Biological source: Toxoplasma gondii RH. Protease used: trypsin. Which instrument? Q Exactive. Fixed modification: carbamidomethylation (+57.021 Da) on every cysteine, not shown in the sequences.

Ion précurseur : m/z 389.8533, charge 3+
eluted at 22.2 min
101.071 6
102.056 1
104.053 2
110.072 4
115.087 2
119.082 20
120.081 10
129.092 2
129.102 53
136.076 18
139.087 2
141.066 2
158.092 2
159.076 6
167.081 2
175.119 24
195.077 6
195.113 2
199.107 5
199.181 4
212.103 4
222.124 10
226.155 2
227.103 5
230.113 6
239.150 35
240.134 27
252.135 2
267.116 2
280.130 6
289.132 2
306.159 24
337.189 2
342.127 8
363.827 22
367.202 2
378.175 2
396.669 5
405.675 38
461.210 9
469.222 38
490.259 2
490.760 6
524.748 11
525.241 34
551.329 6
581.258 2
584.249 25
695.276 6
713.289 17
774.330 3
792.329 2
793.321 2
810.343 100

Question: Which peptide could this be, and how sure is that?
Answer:
1) TQKPEDYMR [99%]

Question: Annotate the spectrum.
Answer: [(101.071, "imm. Q"), (102.056, "imm. E"), (104.053, "imm. M"), (136.076, "imm. Y"), (158.092, "y1-NH3"), (175.119, "y1"), (199.107, "PE-CO internal"), (212.103, "b2-H2O"), (226.155, "KP internal"), (227.103, "PE internal"), (230.113, "b2"), (289.132, "y2-NH3"), (306.159, "y2"), (342.127, "PED internal"), (396.669, "y6-H2O++"), (405.675, "y6++"), (461.210, "y7-NH3++"), (469.222, "y3"), (524.748, "y8-H2O++"), (525.241, "y8-NH3++"), (584.249, "y4"), (695.276, "y5-H2O"), (713.289, "y5"), (792.329, "y6-H2O"), (793.321, "y6-NH3"), (810.343, "y6")]

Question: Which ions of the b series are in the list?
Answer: b2.

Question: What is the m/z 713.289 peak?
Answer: Ion y5 is the peak at m/z 713.289: the last 5 residues (EDYMR), charge 1+.

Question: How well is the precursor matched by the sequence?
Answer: By calculation the m/z is 389.8536, which means an error of -0.8 ppm.